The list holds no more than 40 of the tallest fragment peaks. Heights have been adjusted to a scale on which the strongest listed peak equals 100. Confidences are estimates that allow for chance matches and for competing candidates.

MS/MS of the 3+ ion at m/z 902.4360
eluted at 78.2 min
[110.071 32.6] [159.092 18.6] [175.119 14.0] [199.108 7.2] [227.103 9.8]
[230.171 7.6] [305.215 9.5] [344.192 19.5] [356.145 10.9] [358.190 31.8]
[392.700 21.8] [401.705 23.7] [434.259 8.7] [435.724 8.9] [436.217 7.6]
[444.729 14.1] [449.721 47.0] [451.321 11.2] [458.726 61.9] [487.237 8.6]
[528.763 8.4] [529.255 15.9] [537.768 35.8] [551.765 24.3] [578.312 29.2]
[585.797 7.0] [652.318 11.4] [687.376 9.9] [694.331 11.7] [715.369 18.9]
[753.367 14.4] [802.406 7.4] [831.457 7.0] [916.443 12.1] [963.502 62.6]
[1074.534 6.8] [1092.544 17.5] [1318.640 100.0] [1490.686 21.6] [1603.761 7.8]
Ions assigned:
| m/z | ion |
|---|---|
| 175.119 | y1 |
| 652.318 | y5 |
| 753.367 | y6 |
| 963.502 | y8 |
| 1092.544 | y9 |
| 1318.640 | y11 |
| 1490.686 | y13 |
| 1603.761 | y14 |
| 434.259 | b1 |
| 578.312 | b3 |
| 715.369 | b4 |
| 358.190 | b4^2 |
| 802.406 | b5 |
| 401.705 | b5^2 |
| 916.443 | b6 |
| 458.726 | b6^2 |
| 551.765 | b7^2 |
| 694.331 | b10^2 |
| 1074.534 | y9-H2O |
| 537.768 | y9-H2O^2 |
| 392.700 | b5-H2O^2 |
| 449.721 | b6-H2O^2 |
| 687.376 | a4 |
| 199.108 | internal PE-CO |
| 227.103 | internal PE |
| 356.145 | internal PEE |
| 110.071 | H immonium |
| 159.092 | W immonium |
| 305.215 | intact tag |
Sequences that fit:
#1 [TMTpro]-ESGHSNWLGDPEEPLTGFSWR - 0.99
Modified residues: a TMTpro tag on the N-terminus; Formula: C115[13C]7H174N30[15N]2O38; Error: +0.7 ppm; Backbone bonds with an ion: 13 of 20; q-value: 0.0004; Observed mass: 2704.286 Da

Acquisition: The biological material was derived from Homo sapiens. Sample conditions: material: cells. Cleavage enzyme: trypsin. Method used for fragmentation: HCD.